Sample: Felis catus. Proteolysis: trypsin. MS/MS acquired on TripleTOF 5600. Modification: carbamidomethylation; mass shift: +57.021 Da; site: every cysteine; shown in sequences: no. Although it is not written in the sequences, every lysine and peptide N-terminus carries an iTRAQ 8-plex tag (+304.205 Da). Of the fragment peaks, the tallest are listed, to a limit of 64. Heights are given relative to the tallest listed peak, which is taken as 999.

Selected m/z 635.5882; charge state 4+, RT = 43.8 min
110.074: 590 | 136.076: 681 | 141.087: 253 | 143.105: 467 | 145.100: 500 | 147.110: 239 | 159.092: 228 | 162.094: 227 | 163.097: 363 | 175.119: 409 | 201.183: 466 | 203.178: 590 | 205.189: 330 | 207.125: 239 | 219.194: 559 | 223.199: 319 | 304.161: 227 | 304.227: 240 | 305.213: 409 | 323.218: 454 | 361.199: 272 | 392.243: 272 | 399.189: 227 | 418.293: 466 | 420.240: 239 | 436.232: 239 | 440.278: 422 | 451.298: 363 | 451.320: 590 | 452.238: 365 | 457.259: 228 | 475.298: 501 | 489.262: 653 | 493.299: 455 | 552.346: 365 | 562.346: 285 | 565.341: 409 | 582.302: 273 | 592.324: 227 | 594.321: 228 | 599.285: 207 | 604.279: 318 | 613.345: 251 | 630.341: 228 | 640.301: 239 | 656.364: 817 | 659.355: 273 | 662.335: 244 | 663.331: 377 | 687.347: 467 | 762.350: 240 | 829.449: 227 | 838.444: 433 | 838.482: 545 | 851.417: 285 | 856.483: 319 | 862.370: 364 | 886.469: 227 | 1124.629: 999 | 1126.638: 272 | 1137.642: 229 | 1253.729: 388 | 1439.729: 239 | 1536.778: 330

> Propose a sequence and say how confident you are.
STYLSFLEKEEDWQR
How sure: very high, 99%

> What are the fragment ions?
656.36 [b3] | 136.08 [imm. Y] | 489.26 [y3] | 493.30 [b2] | 175.12 [y1] | 305.21 [tag ion] | 862.37 [y6] | 1536.78 [y9] | 856.48 [b5] | 604.28 [y4] | 392.24 [b1] | 159.09 [imm. W]

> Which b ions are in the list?
b1, b2, b3 and b5.

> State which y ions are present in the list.
y1, y3, y4, y6 and y9.

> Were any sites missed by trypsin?
1 missed: after K9.